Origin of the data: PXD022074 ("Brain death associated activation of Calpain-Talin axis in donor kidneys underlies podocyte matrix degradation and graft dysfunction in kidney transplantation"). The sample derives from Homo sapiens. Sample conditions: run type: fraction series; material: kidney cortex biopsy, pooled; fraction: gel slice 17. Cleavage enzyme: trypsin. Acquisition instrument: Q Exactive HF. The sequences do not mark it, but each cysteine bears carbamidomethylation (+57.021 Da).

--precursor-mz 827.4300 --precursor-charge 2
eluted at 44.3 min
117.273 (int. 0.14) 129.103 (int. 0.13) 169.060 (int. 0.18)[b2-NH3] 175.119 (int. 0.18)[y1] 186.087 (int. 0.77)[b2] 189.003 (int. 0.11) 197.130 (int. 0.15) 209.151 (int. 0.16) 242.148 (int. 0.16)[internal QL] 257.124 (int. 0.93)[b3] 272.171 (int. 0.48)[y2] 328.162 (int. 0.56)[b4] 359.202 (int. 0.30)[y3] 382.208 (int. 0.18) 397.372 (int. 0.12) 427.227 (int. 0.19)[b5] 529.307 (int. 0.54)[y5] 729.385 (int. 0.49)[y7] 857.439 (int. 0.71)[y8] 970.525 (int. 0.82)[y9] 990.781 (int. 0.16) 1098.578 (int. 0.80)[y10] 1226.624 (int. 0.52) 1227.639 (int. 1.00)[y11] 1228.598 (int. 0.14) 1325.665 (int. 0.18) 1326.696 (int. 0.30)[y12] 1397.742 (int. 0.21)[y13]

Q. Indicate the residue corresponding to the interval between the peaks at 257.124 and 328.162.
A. A gap of 71.038 fits alanine (A), residue mass 71.037.

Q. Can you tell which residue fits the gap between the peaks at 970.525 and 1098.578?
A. The gap amounts to 128.053; the matching residue is glutamine (Q) at residue mass 128.059.

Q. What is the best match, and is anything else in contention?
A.
* GQAAVQ[Deamidated]QLQAEGLSPR (confident)

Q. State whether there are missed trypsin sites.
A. None.

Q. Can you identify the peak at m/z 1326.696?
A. Peak at m/z 1326.696, assigned y12: the last 12 residues (VQQLQAEGLSPR), charge 1+.

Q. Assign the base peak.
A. The annotation at m/z 1227.639 is y11, which stands for the last 11 residues (QQLQAEGLSPR), charge 1+.